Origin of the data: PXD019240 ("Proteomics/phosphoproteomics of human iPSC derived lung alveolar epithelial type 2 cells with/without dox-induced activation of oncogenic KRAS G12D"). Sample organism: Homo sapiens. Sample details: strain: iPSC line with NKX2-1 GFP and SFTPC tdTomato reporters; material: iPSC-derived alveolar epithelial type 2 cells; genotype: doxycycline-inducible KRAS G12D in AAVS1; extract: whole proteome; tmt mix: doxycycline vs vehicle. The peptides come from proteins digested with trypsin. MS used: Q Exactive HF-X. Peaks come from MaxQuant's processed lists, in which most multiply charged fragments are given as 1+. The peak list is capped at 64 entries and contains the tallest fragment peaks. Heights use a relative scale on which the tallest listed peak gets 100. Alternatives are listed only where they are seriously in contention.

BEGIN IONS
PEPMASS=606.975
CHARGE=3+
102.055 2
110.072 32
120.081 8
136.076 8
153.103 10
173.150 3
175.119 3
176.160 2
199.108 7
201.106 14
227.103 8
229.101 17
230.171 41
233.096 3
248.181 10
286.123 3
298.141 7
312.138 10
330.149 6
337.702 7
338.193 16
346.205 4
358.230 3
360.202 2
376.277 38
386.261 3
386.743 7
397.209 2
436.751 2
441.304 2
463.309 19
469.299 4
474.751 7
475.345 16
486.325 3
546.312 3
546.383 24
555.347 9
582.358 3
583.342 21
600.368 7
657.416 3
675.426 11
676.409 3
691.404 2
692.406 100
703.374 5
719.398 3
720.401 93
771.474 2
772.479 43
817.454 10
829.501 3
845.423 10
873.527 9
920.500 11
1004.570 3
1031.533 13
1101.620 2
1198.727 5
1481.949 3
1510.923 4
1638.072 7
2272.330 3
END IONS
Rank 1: (tmt)-QTSM(ox)TDFYHSK(tmt)
Posterior probability: 0.99
Monoisotopic mass: 1817.9024 Da | Explained intensity: 26% | Cleavages seen: 5 of 10 | Source protein: Cyclin-dependent kinase inhibitor 1 (CDKN1A, P38936) | Residues: 144-154 | Organism: Homo sapiens
Ion assignments: 110.072: imm H, 120.081: imm F, 136.076: imm Y, 230.171: cleaved tag, 358.230: b1, 376.277: y1, 463.309: y2, 546.312: b3, 582.358: y3-H2O, 583.342: y3-NH3, 600.368: y3, 845.423: b6-CH4SO